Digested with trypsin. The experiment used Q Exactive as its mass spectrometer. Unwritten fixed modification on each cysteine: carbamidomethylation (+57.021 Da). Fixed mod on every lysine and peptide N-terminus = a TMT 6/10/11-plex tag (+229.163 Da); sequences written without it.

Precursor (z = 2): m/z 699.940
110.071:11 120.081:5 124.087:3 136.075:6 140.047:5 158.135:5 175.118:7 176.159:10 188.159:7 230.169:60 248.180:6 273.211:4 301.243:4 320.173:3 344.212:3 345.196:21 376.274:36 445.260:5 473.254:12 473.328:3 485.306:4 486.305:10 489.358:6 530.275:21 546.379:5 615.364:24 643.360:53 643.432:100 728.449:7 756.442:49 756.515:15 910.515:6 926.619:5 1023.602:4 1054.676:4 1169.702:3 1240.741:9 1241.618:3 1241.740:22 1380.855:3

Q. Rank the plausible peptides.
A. DQGIIPGIK (secure, 99%)

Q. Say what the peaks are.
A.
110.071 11 ?
120.081 5 ?
124.087 3 ?
136.075 6 ?
140.047 5 ?
158.135 5 ?
175.118 7 ?
176.159 10 ?
188.159 7 ?
230.169 60 cleaved tag
248.180 6 ?
273.211 4 ?
301.243 4 ?
320.173 3 ?
344.212 3 ?
345.196 21 b1
376.274 36 y1
445.260 5 a2
473.254 12 b2
473.328 3 ?
485.306 4 ?
486.305 10 ?
489.358 6 y2
530.275 21 b3
546.379 5 y3
615.364 24 a4
643.360 53 b4
643.432 100 y4
728.449 7 a5
756.442 49 b5
756.515 15 y5
910.515 6 b7
926.619 5 y7
1023.602 4 b8
1054.676 4 y8
1169.702 3 ?
1240.741 9 ?
1241.618 3 ?
1241.740 22 ?
1380.855 3 ?

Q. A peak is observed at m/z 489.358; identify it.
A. The ion y2 accounts for m/z 489.358: the last 2 residues (IK), charge 1+.

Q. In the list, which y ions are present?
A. y1, y2, y3, y4, y5, y7 and y8.